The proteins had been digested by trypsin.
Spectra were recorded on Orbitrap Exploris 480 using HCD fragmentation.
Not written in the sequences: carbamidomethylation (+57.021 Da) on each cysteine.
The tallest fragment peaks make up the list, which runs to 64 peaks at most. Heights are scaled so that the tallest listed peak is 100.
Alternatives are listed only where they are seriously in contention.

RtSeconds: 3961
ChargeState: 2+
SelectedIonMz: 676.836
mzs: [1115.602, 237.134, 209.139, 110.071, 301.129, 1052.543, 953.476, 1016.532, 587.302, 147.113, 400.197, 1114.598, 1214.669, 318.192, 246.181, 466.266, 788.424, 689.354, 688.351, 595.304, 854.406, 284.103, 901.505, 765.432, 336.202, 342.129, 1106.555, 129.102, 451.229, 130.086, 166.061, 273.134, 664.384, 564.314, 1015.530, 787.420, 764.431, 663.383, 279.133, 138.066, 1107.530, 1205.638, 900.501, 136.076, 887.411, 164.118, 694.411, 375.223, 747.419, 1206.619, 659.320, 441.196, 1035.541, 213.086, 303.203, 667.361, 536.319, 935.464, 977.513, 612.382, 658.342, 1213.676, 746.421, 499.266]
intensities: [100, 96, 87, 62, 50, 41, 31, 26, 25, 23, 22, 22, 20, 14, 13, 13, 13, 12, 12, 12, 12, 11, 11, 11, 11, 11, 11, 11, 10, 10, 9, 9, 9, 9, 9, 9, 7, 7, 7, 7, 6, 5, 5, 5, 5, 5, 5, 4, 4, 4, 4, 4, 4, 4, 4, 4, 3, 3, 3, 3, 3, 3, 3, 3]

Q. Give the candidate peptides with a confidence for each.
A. YHVVCLDYGVK
Confidence: 99%

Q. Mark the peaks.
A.
110.07,immonium H
129.10,y1-18
130.09,y1-17
136.08,immonium Y
147.11,y1
246.18,y2
273.13,a2
301.13,b2
303.20,y3
400.20,b3
466.27,y4
499.27,b4
595.30,y10^2+
854.41,y7
887.41,b7
935.46,y8-18
953.48,y8
1052.54,y9
Probable co-eluting peptide: HVVDIVTPDEVK (2+), giving b2 237.13, b3 336.20, y3 375.22, b4 451.23, b5 564.31, y5 587.30, b6 663.38, y6 688.35, b7 764.43, y7 787.42, y8 900.50, y9 1015.53, y10 1114.60